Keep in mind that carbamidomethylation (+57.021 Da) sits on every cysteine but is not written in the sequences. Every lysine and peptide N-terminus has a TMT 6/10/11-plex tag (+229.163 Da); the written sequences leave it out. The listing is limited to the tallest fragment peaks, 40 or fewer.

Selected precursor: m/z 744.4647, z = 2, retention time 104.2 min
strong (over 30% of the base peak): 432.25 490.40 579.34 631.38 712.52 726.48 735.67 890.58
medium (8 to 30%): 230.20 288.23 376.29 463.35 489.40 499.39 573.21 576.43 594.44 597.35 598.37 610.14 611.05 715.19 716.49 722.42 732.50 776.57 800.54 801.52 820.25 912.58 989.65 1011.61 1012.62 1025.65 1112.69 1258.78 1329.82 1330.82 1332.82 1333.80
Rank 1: PTAVNSLISK
Confidence: secure
Modified residues: only the fixed ones; Molecular formula: C61[13C]8H120N14[15N]2O19; Theoretical neutral mass: 1486.9125 Da; Precursor error: +1.6 ppm; Matched intensity: 34%; Backbone bonds with an ion: 6 of 9; Observed mass: 1486.915 Da; Residues the ladder does not order: P1-A3, S6-L7
Marked peaks:
376.29 y1
463.35 y2
576.43 y3
776.57 y5
890.58 y6
989.65 y7
499.39 b3
598.37 b4
712.52 b5
912.58 b7
1025.65 b8
1112.69 b9
735.67 p-H2O 2+

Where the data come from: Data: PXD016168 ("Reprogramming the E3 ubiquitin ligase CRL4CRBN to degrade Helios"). The sample under study is from Homo sapiens. Experimental condition: run type: fraction series; strain: Jurkat; material: cells; health: T-cell acute lymphoblastic leukemia cell line; time: 4 hours; tmt channels: vehicle (DMSO) x3, ALV1 1 µM, ALV2 1 µM; fraction: 7. Proteolysis: trypsin. Recorded with CID fragmentation (instrument: Orbitrap Fusion Lumos). Fragment tolerance: 0.5 m/z.